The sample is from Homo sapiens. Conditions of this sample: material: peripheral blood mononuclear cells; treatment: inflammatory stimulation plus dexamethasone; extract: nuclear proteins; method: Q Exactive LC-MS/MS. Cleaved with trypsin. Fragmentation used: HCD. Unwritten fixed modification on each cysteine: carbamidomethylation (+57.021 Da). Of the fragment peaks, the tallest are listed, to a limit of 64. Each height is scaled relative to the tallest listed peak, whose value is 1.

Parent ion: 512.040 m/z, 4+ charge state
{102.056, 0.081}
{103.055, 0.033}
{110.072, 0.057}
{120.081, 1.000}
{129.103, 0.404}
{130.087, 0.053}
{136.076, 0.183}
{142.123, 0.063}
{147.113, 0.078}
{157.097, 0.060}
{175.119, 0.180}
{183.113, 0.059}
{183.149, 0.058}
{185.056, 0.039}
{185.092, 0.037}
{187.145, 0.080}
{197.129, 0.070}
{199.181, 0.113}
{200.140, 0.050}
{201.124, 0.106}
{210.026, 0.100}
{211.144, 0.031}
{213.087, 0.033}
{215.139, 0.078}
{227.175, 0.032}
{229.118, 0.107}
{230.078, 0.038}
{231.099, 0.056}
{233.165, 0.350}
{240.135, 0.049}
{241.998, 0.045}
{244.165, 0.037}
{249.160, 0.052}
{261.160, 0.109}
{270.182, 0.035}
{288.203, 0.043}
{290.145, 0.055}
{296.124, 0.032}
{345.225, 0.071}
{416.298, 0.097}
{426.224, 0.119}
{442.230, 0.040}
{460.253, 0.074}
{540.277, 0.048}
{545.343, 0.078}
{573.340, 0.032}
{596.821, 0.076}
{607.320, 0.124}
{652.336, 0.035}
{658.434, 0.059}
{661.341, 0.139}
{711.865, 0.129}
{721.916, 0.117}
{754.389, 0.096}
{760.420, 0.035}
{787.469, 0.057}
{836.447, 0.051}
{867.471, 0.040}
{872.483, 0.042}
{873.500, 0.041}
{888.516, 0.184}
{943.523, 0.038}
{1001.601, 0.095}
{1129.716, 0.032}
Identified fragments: 147.113 (y1), 416.298 (y3), 545.343 (y4), 787.469 (y6), 888.516 (y7), 1001.601 (y8), 721.916 (y12 2+), 836.447 (y14 2+), 261.160 (b2), 129.103 (y1-H2O), 130.087 (y1-NH3), 200.140 (y3-NH3 2+), 233.165 (a2), 442.230 (internal-PSEK), 102.056 (Imm-E), 120.081 (Imm-F)
Leading candidate: FLIDNPSEKITEIELRK (confident)
Modified residues: none | Species: Homo sapiens | Observed mass: 2044.131 Da | Residues whose order the peaks leave open: F1-L2, D4-N5, P6-K9, E12-I13, L15-R16